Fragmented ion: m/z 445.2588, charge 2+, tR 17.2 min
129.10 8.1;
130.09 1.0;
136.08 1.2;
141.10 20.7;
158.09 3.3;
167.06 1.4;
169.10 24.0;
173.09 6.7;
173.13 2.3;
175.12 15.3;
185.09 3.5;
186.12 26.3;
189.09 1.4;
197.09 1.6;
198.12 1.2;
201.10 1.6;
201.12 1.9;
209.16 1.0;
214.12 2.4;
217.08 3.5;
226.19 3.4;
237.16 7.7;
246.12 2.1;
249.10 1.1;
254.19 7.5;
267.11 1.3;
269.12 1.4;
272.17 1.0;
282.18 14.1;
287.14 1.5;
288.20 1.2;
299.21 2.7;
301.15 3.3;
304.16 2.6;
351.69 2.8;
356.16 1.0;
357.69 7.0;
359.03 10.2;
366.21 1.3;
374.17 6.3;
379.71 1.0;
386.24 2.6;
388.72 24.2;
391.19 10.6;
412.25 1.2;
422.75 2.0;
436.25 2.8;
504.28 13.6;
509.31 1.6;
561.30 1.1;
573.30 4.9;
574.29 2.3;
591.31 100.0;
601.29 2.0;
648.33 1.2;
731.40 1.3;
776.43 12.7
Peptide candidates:
1) LK[+57.0215]SISER [0.90]
PTMs: carbamidomethylation on K2
Elemental formula: C37H68N12O13
Error: +0.2 ppm
Intensity explained: 58%
Bonds covered: 6 of 6
Species: Homo sapiens
Measured neutral mass: 888.503 Da
Residues whose order the peaks leave open: none
Fragment ions: 591.31 y5 | 388.72 y6²⁺ | 175.12 y1 | 282.18 b2-NH3 | 504.28 y4 | 776.43 y6 | 391.19 y3 | 374.17 y3-NH3 | 573.30 y5-H2O | 217.08 int SE | 158.09 y1-NH3 | 436.25 p-H2O²⁺ | 299.21 b2 | 304.16 y2 | 386.24 b3 | 173.13 int SI-CO | 201.12 int SI | 287.14 y2-NH3 | 189.09 int SE-CO | 379.71 y6-H2O²⁺

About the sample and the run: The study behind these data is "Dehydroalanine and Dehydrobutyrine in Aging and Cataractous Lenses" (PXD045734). Organism of origin: Homo sapiens. Sample conditions: material: lens fiber cells; extract: urea-insoluble fraction. Proteins were digested with trypsin. MS/MS on Q Exactive, fragmentation by HCD.